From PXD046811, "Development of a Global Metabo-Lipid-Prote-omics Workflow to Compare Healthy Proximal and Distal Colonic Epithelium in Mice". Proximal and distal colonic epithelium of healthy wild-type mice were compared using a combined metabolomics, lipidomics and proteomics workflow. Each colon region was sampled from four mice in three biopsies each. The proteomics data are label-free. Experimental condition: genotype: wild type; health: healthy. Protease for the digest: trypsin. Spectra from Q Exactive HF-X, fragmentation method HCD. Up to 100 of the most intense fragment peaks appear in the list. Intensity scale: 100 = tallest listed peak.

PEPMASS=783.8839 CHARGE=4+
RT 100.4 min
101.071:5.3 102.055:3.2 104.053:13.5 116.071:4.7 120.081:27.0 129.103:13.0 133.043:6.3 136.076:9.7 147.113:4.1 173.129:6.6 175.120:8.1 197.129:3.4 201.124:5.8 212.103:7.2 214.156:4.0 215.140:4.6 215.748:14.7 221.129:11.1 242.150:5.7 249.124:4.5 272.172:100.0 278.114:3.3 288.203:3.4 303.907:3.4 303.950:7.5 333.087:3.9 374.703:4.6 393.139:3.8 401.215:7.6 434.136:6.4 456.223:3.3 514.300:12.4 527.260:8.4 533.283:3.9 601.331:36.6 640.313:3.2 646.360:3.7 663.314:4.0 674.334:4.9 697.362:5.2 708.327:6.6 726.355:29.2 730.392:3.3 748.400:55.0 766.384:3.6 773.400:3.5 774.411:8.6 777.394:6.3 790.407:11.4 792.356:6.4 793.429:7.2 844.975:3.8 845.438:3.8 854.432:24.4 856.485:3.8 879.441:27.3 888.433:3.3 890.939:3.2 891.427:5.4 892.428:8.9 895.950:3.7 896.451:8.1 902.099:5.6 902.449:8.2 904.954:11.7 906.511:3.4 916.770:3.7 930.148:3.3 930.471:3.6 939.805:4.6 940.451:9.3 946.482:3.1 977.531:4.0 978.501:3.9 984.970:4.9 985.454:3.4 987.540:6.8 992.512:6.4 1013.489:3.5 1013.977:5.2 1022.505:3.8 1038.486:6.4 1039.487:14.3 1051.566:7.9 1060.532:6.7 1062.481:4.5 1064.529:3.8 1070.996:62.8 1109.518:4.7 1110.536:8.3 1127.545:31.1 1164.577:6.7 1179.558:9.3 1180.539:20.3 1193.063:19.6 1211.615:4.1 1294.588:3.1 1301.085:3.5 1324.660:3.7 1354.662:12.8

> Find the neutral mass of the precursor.
From (m/z − 1.00728) × 4 we get 3131.506 Da.

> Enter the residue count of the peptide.
Number of residues: 26.

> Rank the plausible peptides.
AAQQRPEEVRDLWQTC(cam)GDLMFSLEPR (0.99)

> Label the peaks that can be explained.
101.07 (imm Q) | 102.06 (imm E) | 104.05 (imm M) | 120.08 (imm F) | 133.04 (imm C(cam)) | 173.13 (SL-28 internal) | 175.12 (y1) | 201.12 (SL internal) | 272.17 (y2) | 333.09 (C(cam)GD internal) | 374.70 (y6^2+) | 401.22 (y3) | 434.14 (TC(cam)GD internal) | 514.30 (y4) | 601.33 (y5) | 697.36 (b12^2+) | 730.39 (y6-18) | 748.40 (y6) | 790.41 (b13^2+) | 845.44 (b14-18^2+) | 854.43 (b14^2+) | 879.44 (y7) | 892.43 (b8-18) | 895.95 (b15-18^2+) | 896.45 (b15-17^2+) | 904.95 (b15^2+) | 984.97 (b16^2+) | 992.51 (y8) | 1013.49 (b17^2+) | 1062.48 (b18-17^2+) | 1071.00 (b18^2+) | 1127.55 (b19^2+) | 1164.58 (y10) | 1193.06 (b20^2+)

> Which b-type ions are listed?
b12, b13, b14, b15, b16, b17, b18, b19 and b20.

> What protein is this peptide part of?
Dipeptidyl peptidase 3 (Dpp3, Q99KK7), residues 132 to 157 (not unique: other genes encoding it, 1).

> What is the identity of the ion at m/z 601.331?
Assignment for m/z 601.331: y5, i.e. the last 5 residues (SLEPR), charge 1+.